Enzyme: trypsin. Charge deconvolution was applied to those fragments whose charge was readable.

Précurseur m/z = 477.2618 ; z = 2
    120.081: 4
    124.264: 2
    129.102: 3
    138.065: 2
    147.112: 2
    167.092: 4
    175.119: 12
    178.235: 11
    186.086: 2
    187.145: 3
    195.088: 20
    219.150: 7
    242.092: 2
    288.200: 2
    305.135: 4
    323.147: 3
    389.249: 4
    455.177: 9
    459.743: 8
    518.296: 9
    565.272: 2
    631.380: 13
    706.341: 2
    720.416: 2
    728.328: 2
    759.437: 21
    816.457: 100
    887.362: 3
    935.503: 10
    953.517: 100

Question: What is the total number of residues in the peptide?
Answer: The peptide is 8 residues long.

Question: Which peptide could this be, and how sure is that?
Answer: HGQIETIR 99%

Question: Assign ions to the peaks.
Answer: y1 +R (175.119); y2 +I (288.200); y3 +T (389.249); y4 +E (518.296); y5 +I (631.380); y6 +Q (759.437); y7 +G (816.457); b2 +HG (195.088); b3 +Q (323.147); b5 +IE (565.272); b3-H2O (305.135); a2 (167.092); prec (953.517); int. GQ (186.086)